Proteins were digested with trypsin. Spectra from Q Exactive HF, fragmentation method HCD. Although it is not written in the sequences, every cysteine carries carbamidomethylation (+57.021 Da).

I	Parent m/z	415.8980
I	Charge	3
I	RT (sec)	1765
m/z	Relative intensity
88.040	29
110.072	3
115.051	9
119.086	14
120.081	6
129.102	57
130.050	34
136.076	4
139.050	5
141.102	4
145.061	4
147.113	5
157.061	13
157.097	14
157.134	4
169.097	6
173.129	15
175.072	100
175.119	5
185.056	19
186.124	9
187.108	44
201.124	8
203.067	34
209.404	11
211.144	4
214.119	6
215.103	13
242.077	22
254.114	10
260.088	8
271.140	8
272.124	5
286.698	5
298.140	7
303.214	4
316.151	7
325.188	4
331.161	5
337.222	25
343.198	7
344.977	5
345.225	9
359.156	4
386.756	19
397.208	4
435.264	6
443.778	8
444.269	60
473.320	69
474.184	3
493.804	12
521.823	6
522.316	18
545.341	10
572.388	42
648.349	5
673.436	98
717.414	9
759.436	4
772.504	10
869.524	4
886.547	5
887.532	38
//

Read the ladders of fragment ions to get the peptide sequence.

Neutral mass 1244.672 Da (precursor m/z 415.8980, 3+).

Take water plus a proton (19.018) as the start and read the y series from the C-terminus:
y1 147.113: +128.095 = K
y2 303.214: +156.101 = R
y4 473.320: +170.106 = a gap (could be A + V, or G + L/I, in either order)
y5 572.388: +99.068 = V
y6 673.436: +101.048 = T
y7 772.504: +99.068 = V
y8 887.532: +115.028 = a gap consistent with D
Last y -> MH+ (whole peptide): 358.15 = an unassigned stretch

b series, read from the N-terminus, starting from a proton (1.007):
b2 203.067: +202.060 = a gap (could be A + M, or D + S, in either order)
b3 260.088: +57.021 = G
b4 359.156: +99.068 = V
b5 474.184: +115.028 = a gap consistent with D

So far the sequence reads <202.060>GV<115.028>VTV<170.106>RK, with masses in place of the unread parts.

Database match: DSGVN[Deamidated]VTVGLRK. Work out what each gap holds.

DS accounts for the 202.060 gap (calc. 202.059).
N[Deamidated] accounts for the 115.028 gap (calc. 115.027).
GL accounts for the 170.106 gap (calc. 170.106).
Peptide mass: 1244.672 Da (calculated).

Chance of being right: 99%
Peaks accounted for: a2 (175.072), y6 (673.436), y4 (473.320), y8++ (444.269), y1-H2O (129.102), int. VN[Deamidated]-CO (187.108), y5 (572.388), y8 (887.532), b2 (203.067), a1 (88.040), y6++ (337.222), b3-H2O (242.077), b2-H2O (185.056), y7++ (386.756), y10++ (522.316), int. VT-CO (173.129), int. GV (157.097), int. VN[Deamidated] (215.103), y9++ (493.804), y7 (772.504), b3 (260.088), int. VT (201.124), int. N[Deamidated]VT-H2O (298.140), int. N[Deamidated]VT (316.151), y8-H2O++ (435.264), a4 (331.161), y1 (147.113), int. GVN[Deamidated] (272.124), y5++ (286.698), y2 (303.214), b4 (359.156), int. SG (145.061), y8-H2O (869.524), b5 (474.184)